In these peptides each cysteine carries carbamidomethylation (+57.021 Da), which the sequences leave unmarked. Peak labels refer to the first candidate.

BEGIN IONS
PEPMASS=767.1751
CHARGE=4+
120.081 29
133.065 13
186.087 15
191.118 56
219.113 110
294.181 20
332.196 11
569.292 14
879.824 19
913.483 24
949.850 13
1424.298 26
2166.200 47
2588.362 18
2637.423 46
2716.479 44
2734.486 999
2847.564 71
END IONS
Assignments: 294.181 y(2) +FK; 2166.200 y(18); 2637.423 y(23); 879.824 y(23)+++; 2734.486 y(24) +P; 2847.564 y(25) +L; 1424.298 y(25)++; 949.850 y(25)+++; 219.113 b(2) +AF; 332.196 b(3) +L; 2716.479 y(24)-H2O; 191.118 a(2); 569.292 internal-PGSLVD; 120.081 immonium F
Proposed peptides:
* AFLPGSLVDVRPVRDTLHLEGKELEFK	low, 60%
Neutral mass: 3064.671 Da

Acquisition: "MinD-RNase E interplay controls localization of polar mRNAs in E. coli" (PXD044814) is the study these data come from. Biological source: Escherichia coli. Protease: trypsin. Instrument for these spectra: Q Exactive Plus. Peaks come from MaxQuant's processed lists, in which most multiply charged fragments are given as 1+.